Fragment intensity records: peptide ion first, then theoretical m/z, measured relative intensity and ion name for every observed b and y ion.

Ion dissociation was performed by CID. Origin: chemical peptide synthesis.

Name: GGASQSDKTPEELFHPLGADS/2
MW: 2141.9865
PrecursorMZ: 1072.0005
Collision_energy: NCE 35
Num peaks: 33
401.178 20 b5
462.219 20 y5
488.210 10 b6
559.272 589 y6
603.237 80 b7
696.331 130 y7
731.332 100 b8
770.886 80 y14 2+
792.868 70 b15 2+
832.380 430 b9
841.394 60 b16 2+
843.400 90 y8
871.915 20 y16 2+
897.936 210 b17 2+
926.447 130 b18 2+
935.945 20 y17 2+
956.484 140 y9
961.966 250 b19 2+
979.461 90 y18 2+
1014.979 20 y19 2+
1019.479 999 b20 2+
1058.475 40 b11
1085.526 60 y10
1187.517 110 b12
1214.569 20 y11
1300.602 100 b13
1311.622 659 y12
1412.669 230 y13
1447.670 240 b14
1540.764 150 y14
1584.729 709 b15
1655.791 40 y15
1742.823 40 y16

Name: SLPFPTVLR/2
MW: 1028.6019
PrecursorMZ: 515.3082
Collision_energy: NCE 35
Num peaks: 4
201.123 20 b2
415.250 999 y7 2+
585.372 60 y5
829.493 130 y7

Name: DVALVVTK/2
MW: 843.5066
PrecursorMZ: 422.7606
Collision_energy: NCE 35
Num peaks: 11
215.103 320 b2
248.160 20 y2
286.140 70 b3
347.229 40 y3
399.224 50 b4
446.297 70 y4
498.292 30 b5
559.381 120 y5
597.361 20 b6
630.419 999 y6
698.408 10 b7

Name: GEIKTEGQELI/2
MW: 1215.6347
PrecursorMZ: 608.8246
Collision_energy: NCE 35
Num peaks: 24
187.071 20 b2
245.186 40 y2
300.155 30 b3
358.185 20 b7 2+
374.229 40 y3
422.214 20 b8 2+
428.250 70 b4
459.251 20 y8 2+
486.735 140 b9 2+
502.287 40 y4
515.793 70 y9 2+
529.298 300 b5
543.277 999 b10 2+
559.309 90 y5
580.314 80 y10 2+
658.341 90 b6
688.351 20 y6
715.362 40 b7
789.399 40 y7
843.421 130 b8
917.494 60 y8
972.463 200 b9
1030.578 10 y9
1085.547 70 b10

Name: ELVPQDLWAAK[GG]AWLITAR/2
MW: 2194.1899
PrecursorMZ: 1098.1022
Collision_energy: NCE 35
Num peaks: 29
342.202 10 b3
347.204 120 y3
460.288 130 y4
573.372 170 y5
682.341 10 b6
683.362 10 b11 2+
759.451 250 y6
795.425 30 b7
814.949 20 y13 2+
830.488 300 y7
927.505 999 y15 2+
977.039 220 y16 2+
981.504 70 b8
1033.581 20 y17 2+
1052.541 50 b9
1072.626 230 y8
1123.578 50 b10
1143.663 260 y9
1214.700 390 y10
1365.716 50 b11
1400.780 270 y11
1436.753 30 b12
1513.864 90 y12
1622.833 20 b13
1628.891 50 y13
1735.917 20 b14
1756.949 10 y14
1849.001 50 b15
1854.002 90 y15

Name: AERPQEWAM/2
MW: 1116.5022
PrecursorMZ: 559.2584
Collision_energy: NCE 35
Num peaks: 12
221.095 90 y2
357.188 100 b3
407.175 60 y3
449.214 90 b7 2+
484.733 999 b8 2+
536.217 40 y4
582.299 40 b5
711.342 130 b6
761.329 100 y6
897.421 240 b7
917.430 20 y7
968.458 260 b8

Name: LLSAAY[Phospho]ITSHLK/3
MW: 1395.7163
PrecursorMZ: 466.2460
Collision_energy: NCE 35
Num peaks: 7
199.132 90 y3 2+
227.175 80 b2
385.245 20 b4
506.747 30 y8 2+
542.265 30 y9 2+
585.781 999 y10 2+
642.323 110 y11 2+

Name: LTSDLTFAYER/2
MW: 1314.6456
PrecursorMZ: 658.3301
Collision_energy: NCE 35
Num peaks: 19
215.139 120 b2
304.162 130 y2
417.198 160 b4
467.225 440 y3
530.282 300 b5
538.262 460 y4
551.264 80 y9 2+
601.788 80 y10 2+
631.330 260 b6
685.330 779 y5
778.398 110 b7
786.378 999 y6
849.435 110 b8
899.462 210 y7
1012.499 60 b9
1014.489 150 y8
1101.521 799 y9
1141.541 50 b10
1202.569 60 y10

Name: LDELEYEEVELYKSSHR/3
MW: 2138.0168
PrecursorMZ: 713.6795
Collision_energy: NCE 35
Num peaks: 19
229.118 70 b2
312.178 10 y2
358.161 120 b3
445.746 10 y7 2+
471.245 80 b4
486.242 20 y4
510.267 40 y8 2+
559.801 30 y9 2+
600.288 70 b5
614.337 10 y5
624.323 100 y10 2+
688.844 240 y11 2+
763.351 30 b6
770.376 879 y12 2+
834.897 999 y13 2+
891.439 619 y14 2+
892.393 80 b7
955.960 859 y15 2+
1013.474 330 y16 2+

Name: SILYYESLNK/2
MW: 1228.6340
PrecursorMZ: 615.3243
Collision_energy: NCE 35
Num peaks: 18
201.123 200 b2
261.156 70 y2
314.207 270 b3
374.240 50 y3
458.724 30 y7 2+
461.272 230 y4
477.271 250 b4
515.266 509 y8 2+
571.808 90 y9 2+
590.314 250 y5
640.334 110 b5
753.378 729 y6
769.377 170 b6
856.409 60 b7
916.441 809 y7
969.493 50 b8
1029.525 999 y8
1083.536 80 b9